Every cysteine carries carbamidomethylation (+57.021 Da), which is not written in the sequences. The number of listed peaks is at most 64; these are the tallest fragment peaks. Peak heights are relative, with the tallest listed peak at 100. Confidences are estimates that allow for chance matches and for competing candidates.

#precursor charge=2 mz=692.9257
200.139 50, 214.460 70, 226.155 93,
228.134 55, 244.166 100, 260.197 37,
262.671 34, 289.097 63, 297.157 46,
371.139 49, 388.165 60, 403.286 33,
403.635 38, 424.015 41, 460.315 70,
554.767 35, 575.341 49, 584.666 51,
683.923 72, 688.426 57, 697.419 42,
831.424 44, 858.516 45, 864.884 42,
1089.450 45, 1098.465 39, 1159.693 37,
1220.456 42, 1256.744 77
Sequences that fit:
1) KPSLTAVIDK(lac)LK 0.70
2) something unlisted 0.30
Matched peaks: 226.16: b2, 260.20: y2, 460.32: y3, 575.34: y4, 683.92: parent-18(2+), 688.43: y5, 697.42: b7, 1159.69: y10, 1256.74: y11

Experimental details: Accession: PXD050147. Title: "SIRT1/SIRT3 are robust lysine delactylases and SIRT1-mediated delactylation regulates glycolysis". Taxonomy: Homo sapiens. Sample conditions: strain: HepG2; material: cells; health: hepatoblastoma; genotype: SIRT1 knockout; extract: lysine lactylation peptide enrichment (pan anti-Kla). Digestion enzyme: trypsin. Instrument: Q Exactive HF; fragmentation: HCD.